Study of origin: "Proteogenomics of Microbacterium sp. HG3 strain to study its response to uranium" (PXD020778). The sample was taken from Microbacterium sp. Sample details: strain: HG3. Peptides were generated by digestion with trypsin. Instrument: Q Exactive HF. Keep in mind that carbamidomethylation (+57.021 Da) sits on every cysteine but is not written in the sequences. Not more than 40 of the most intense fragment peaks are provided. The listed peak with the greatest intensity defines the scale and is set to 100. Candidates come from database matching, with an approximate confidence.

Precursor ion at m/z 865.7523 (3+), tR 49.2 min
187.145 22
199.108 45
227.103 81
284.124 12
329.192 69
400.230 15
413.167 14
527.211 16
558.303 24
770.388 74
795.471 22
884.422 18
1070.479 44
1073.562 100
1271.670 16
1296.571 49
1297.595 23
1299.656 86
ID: TIDRPVLYDPEPEGENPDSAAPGR
Certainty: 90%
Mods: none; Chemical formula: C111H171N31O41; Monoisotopic mass: 2594.2249 Da; Precursor mass error: +3.9 ppm; Share of listed intensity explained: 84%; Cleavages seen: 8 of 23; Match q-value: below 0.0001
Explained peaks: 1073.562 b9, 1299.656 b11, 227.103 PE internal, 329.192 y3, 1296.571 y13, 199.108 PE-CO internal, 1070.479 y11, 558.303 y6, 795.471 b7, 187.145 a2, 884.422 y9, 527.211 PEGEN internal, 400.230 y4, 413.167 EPEG internal, 284.124 PEG internal